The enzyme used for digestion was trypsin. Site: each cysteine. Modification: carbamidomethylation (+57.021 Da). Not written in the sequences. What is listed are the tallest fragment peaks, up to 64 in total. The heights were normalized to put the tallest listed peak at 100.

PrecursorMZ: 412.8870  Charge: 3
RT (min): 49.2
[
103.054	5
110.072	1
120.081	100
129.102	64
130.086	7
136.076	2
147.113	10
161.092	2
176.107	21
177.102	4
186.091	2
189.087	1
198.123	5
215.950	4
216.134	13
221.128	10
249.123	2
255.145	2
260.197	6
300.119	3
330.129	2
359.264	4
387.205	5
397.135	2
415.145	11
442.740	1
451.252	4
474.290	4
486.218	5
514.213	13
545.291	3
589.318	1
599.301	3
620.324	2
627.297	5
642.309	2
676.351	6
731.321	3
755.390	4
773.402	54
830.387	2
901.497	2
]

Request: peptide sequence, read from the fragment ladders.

Neutral precursor mass: 1235.639 Da, from m/z 412.8870 at charge 3+.

Reading the y ions from the C-terminus, with water plus a proton (19.018) as the start:
y1 147.113: +128.095 = K
y2 260.197: +113.084 = L/I
y3 359.264: +99.067 = V
y4 474.290: +115.026 = D
y5 589.318: +115.028 = D
y6 676.351: +87.033 = S
y7 773.402: +97.051 = P
y8 901.497: +128.095 = K
Delta (MH+ - last y): 335.15 = a gap, not read here

Combined: <gap 335.15>KPSDDVLK. These steps give only the mass of each gap. L = Leu or Ile.

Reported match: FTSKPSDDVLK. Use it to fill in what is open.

335.15 = FTS (calculated 335.148)
Peptide mass: 1235.640 Da (calculated).

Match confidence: near certain
Assigned peaks: 147.113: y1 +K; 260.197: y2 +L; 359.264: y3 +V; 474.290: y4 +D; 589.318: y5 +D; 676.351: y6 +S; 773.402: y7 +P; 387.205: y7^2+; 901.497: y8 +K; 451.252: y8^2+; 545.291: y10^2+ +TS; 249.123: b2 +FT; 129.102: y1-18; 130.086: y1-17; 755.390: y7-18; 442.740: y8-17^2+; 221.128: a2; 161.092: internal TS-28; 189.087: internal TS; 198.123: internal SK-18; 216.134: internal SK; 300.119: internal PSD; 330.129: internal DDV; 415.145: internal PSDD; 514.213: internal PSDDV; 627.297: internal PSDDVL; 120.081: imm(F)